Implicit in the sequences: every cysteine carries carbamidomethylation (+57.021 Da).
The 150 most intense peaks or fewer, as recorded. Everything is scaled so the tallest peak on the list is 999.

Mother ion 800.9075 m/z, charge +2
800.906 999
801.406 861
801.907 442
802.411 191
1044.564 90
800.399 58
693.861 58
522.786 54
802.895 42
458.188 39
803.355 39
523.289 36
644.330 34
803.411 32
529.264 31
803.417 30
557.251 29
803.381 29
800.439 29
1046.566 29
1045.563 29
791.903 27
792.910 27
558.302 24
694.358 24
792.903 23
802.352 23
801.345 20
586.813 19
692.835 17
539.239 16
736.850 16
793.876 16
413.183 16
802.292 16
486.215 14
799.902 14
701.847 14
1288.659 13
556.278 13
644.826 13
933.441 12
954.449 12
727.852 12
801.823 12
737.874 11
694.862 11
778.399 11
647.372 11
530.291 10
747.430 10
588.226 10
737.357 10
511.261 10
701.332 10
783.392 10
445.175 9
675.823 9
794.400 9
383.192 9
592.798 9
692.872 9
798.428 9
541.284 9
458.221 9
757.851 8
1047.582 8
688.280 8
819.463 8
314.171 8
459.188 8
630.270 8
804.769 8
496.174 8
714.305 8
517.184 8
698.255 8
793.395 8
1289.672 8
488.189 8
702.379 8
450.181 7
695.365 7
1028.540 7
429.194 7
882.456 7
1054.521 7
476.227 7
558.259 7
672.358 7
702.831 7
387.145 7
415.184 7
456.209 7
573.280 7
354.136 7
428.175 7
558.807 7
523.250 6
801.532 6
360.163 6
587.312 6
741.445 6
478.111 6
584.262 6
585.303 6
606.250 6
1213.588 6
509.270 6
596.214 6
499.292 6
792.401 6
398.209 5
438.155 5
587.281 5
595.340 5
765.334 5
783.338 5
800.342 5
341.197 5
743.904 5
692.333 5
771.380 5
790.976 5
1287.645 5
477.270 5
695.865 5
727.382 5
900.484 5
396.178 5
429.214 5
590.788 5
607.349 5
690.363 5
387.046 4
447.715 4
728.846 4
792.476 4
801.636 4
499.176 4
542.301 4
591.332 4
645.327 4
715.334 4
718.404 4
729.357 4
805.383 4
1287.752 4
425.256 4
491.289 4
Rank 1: DVVDGAPSNVKEGVSK (0.90)
PTMs: none
Chemical formula: C67H113N19O26
Explained intensity: 58%
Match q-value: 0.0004
Protein match: Large ribosomal subunit protein bL12 (rplL, A0A1G5K7D0)
Location: 88-103
Annotated peaks:
314.171	b3
429.194	b4
458.221	a5
486.215	b5
522.786	y10++
523.289	y10++ M+1
539.239	b6-H2O
557.251	b6
558.259	b6 M+1
558.302	y11++
558.807	y11++ M+1
586.813	y12++
587.312	y12++ M+1
644.330	y13++
644.826	y13++ M+1
645.327	y13++ M+2
647.372	y6
675.823	b14-NH3++
693.861	y14++
694.358	y14++ M+1
694.862	y14++ M+2
695.365	y14++ M+3
727.852	b15++
791.903	parent-H2O++
792.401	parent-H2O++ M+1
800.906	parent++
801.406	parent++ M+1
954.449	b10
1044.564	y10
1045.563	y10 M+1
1046.566	y10 M+2
1287.645	y13

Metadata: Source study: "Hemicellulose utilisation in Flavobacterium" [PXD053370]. Species sampled: Flavobacterium sp. F52. For digestion, trypsin was used. Source instrument: Orbitrap Fusion.